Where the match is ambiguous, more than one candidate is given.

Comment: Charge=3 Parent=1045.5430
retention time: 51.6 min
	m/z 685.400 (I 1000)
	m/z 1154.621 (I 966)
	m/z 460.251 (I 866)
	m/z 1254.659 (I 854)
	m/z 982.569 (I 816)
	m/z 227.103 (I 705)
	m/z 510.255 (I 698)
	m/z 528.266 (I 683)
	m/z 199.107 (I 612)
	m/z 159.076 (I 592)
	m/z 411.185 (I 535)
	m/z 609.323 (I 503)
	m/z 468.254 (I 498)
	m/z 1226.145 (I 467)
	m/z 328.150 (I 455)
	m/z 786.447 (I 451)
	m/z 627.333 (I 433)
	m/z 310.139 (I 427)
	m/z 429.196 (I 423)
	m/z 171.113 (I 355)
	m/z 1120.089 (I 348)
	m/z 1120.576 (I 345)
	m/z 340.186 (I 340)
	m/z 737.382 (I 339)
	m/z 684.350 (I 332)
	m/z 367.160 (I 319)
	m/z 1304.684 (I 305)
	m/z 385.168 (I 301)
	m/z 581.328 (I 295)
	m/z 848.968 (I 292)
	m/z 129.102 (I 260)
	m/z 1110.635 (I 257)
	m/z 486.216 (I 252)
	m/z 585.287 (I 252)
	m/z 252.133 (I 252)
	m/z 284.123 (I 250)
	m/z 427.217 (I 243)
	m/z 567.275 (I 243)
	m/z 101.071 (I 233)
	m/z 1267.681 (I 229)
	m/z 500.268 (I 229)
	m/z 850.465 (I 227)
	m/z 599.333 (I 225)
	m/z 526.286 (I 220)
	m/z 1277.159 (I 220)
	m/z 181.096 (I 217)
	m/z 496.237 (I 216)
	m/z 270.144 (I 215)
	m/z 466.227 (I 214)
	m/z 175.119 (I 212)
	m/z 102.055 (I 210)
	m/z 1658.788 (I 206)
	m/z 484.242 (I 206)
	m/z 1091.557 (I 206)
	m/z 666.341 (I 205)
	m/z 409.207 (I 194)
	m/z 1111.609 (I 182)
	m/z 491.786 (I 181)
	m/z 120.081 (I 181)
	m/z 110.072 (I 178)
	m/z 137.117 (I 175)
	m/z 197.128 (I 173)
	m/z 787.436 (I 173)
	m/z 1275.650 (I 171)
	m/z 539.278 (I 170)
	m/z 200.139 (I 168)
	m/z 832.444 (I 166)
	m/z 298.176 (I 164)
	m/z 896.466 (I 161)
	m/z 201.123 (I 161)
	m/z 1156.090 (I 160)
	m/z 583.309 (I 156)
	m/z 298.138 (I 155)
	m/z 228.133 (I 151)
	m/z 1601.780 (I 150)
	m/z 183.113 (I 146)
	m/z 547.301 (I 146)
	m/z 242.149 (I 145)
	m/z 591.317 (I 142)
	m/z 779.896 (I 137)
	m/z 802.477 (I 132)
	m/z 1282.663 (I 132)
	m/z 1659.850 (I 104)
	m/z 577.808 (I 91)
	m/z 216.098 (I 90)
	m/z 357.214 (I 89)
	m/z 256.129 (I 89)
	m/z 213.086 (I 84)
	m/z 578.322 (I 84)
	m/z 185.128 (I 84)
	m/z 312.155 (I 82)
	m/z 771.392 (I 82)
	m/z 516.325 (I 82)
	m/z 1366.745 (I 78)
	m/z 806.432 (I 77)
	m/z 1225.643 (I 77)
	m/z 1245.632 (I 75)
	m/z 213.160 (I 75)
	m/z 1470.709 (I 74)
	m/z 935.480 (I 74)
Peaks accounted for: 175.119 (y1 +R), 460.251 (y4 +PTS), 685.400 (y6 +PK), 786.447 (y7 +T), 982.569 (y9 +PV), 491.786 (y9(2+)), 1110.635 (y10 +Q), 1225.643 (y11 +D), 1120.089 (y20(2+)), 1254.659 (y23(2+) +PTA), 199.107 (b2 +TP), 328.150 (b3 +E), 429.196 (b4 +T), 528.266 (b5 +V), 627.333 (b6 +V), 896.466 (b9 +PTA), 547.301 (y10-NH3(2+)), 1245.632 (y23-H2O(2+)), 181.096 (b2-H2O), 310.139 (b3-H2O), 411.185 (b4-H2O), 510.255 (b5-H2O), 609.323 (b6-H2O), 171.113 (a2), 500.268 (a5), 252.133 (internal PTA-H2O), 270.144 (internal PTA), 298.176 (internal VPT), 427.217 (internal PETV), 526.286 (internal PETVV), 666.341 (internal PTAPE[Carbamidomethyl]L), 101.071 (immonium Q), 102.055 (immonium E)
Top hit: TPETVVPTAPE[Carbamidomethyl]LQISTSTDQPVTPKPTSR
Estimated confidence: 0.40
Other candidates: TPETVVPTAPELQISTSTD[Carbamidomethyl]QPVTPKPTSR 0.35; something else 0.25

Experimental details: The analysed material came from Homo sapiens. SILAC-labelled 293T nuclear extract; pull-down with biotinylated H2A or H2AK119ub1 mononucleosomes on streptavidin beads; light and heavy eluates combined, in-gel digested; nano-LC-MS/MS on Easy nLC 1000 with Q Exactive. Protease used: trypsin. MS/MS on Q Exactive, fragmentation by HCD.